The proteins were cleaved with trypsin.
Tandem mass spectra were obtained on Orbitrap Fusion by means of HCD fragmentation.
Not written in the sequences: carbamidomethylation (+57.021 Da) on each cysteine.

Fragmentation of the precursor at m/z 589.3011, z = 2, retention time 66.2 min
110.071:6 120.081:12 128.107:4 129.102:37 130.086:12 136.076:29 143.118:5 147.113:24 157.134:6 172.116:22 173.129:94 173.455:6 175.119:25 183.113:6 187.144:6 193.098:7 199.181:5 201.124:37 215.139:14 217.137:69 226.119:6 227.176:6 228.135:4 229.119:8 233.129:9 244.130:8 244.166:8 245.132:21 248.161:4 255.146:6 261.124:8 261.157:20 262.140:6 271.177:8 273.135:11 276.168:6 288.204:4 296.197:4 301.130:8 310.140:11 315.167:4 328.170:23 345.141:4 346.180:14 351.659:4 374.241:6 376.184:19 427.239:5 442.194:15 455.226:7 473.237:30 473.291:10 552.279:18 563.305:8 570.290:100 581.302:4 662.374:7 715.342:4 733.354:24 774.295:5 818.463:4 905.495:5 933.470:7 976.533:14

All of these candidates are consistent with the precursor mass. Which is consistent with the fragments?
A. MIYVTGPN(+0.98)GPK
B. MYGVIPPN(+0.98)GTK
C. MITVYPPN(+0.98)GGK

C, i.e. MITVYPPN(+0.98)GGK. b and y ions that find a matching peak: 5 for A, 2 for B and 9 for C.

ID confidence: high, 98%
What each peak is: {"y1-H2O": 129.102, "y1-NH3": 130.086, "immonium Y": 136.076, "y1": 147.113, "int. TV-CO": 173.129, "int. TV-H2O": 183.113, "int. IT-CO": 187.144, "int. TV": 201.124, "int. IT": 215.139, "a2": 217.137, "int. YP-CO": 233.129, "y3-NH3": 244.130, "b2": 245.132, "int. YP": 261.124, "y3": 261.157, "int. PPN(+0.98)": 310.140, "b3-H2O": 328.170, "b3": 346.180, "y4": 376.184, "b4-H2O": 427.239, "y5": 473.237, "y6": 570.290, "y7": 733.354, "y9": 933.470}